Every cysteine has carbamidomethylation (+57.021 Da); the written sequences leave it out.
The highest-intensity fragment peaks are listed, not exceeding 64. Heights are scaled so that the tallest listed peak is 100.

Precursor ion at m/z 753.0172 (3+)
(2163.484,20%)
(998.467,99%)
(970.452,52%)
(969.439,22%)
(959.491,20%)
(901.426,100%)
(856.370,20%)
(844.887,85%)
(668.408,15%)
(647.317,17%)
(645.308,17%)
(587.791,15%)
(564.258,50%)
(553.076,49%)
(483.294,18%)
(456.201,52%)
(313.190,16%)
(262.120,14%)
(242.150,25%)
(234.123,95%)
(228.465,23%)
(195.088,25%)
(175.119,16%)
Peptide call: NFGHLAYRVDDIYETCQR, high
Mods: only the fixed ones
Bonds covered: 8 of 17
Protein: Lactoylglutathione lyase (CCNA_01375, A0A0H3C7Y0)
Position in protein: 77-94
Species: Caulobacter vibrioides
Order taken from the database: N1-F2, G3-H4, A6-R8, V9-D11, Y13-E14, T15-Q17
Peaks accounted for: y1 at 175.119, GH internal at 195.088, a2 at 234.123, b2 at 262.120, b4 at 456.201, y4 at 564.258, y13++ at 844.887, y6 at 856.370, y14++ at 901.426, b8 at 959.491, y7 at 969.439, y16++ at 998.467

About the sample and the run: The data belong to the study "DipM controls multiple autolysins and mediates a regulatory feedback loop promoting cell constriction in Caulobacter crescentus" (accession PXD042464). Taxonomy: Caulobacter vibrioides. Sample details: strain: NA1000 derivative; material: cells; extract: anti-FLAG co-immunoprecipitation after formaldehyde crosslinking. Digestion: trypsin. Acquisition details: instrument Q Exactive Plus, fragmentation HCD.